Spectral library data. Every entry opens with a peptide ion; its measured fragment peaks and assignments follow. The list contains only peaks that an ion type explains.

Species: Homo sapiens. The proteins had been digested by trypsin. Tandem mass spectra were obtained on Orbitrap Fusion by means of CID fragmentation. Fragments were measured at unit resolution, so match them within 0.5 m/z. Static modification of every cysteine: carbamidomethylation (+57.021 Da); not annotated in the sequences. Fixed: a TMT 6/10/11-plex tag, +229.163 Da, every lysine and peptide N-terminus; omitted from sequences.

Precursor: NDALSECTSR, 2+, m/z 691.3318
344.3 14 b1
459.2 87 b2
460.2 11 b2 M+1
523.3 26 y4
530.3 22 b3
643.4 40 b4
652.3 11 y5
682.6 100 precursor-H2O++
730.4 10 b5
852.2 11 y7
859.2 33 b6
923.2 86 y8
924.3 10 y8 M+1
Chance of being right: 99%

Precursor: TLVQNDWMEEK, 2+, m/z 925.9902
376.3 30 y1
543.4 28 b3
634.5 35 y3
900.5 100 b6
916.8 73 precursor-H2O++
951.2 84 y5
1163.5 30 y7-NH3
1180.4 37 y7
1291.5 26 y8-NH3
1308.4 29 y8
1475.7 35 b10
Chance of being right: 99%

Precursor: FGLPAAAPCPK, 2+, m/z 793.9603
377.3 7 b1
434.3 28 b2
473.4 31 y2
519.5 26 a3
547.3 63 b3
548.4 8 b3 M+1
715.2 26 b5
730.6 68 y4
785.1 17 precursor-H2O++
786.3 9 b6
801.3 9 y5
857.4 39 b7
872.5 14 y6
1040.5 100 y8
1210.5 8 y10
Chance of being right: 99%

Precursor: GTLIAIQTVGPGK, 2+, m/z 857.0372
376.2 28 y1
458.3 46 y7++
501.3 28 b3
530.4 38 y3
587.3 100 y4
614.5 48 b4
685.3 46 b5
787.4 27 y6
798.3 48 b6
848.1 61 precursor-H2O++
898.3 23 y7-NH3 or a7
915.5 33 y7
926.5 50 b7
1027.3 27 b8
1028.4 34 y8
1183.5 26 b10
Chance of being right: 99%

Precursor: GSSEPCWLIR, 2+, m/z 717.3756
562.2 20 a4
590.3 72 b4
708.5 49 precursor-H2O++
844.5 100 y6
847.3 27 b6
1259.4 24 b9
Chance of being right: 99%